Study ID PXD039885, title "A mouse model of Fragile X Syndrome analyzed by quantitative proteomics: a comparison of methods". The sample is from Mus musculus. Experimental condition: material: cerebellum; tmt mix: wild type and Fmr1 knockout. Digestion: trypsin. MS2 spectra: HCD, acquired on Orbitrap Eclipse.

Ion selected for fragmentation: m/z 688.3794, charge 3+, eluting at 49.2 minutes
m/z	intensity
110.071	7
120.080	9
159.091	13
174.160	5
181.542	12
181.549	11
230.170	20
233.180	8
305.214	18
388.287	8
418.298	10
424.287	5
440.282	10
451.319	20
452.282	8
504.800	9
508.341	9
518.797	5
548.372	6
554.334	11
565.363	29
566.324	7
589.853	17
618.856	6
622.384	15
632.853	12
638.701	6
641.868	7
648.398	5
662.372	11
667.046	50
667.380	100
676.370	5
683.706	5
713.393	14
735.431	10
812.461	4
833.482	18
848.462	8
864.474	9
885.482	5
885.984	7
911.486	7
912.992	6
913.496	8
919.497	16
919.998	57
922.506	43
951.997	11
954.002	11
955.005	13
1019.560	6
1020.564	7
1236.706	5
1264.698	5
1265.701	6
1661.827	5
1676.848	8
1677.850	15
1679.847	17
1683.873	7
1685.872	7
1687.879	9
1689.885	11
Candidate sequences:
* (tmtpro)-FLREWVESM(ox)GGK(tmtpro) 0.99
Chemical formula: C81[13C]14H149N19[15N]4O25S
Calculated mass: 2062.1167 Da
Precursor error: -0.1 ppm
Share of listed intensity explained: 42%
Cleavages seen: 7 of 11
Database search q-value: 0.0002
Protein match: Hsc70-interacting protein (St13, Q99L47)
Position in protein: 30-41
Organism: Mus musculus
Observed mass: 2062.116 Da
Order not fixed by the main ion series: R3-W5, V6-E7, M9-G10
Peak labels: y1 at 451.319 | y2 at 508.341 | b1 at 452.282 | b2 at 565.363 | b5++ at 518.797 | b7 at 1264.698 | b7++ at 632.853 | b8++ at 676.370 | y4-CH4SO at 648.398 | y5-CH4SO at 735.431 | y6-CH4SO at 864.474 | b4-NH3 at 833.482 | b5-NH3 at 1019.560 | a1 at 424.287 | a7 at 1236.706 | precursor-CH4SO+++ at 667.046 | imm(F) at 120.080 | imm(W) at 159.091 | tag ion at 305.214 | precursor-CH4SO+++ isotope at 667.380 | b5-NH3 isotope at 1020.564 | b7 isotope at 1265.701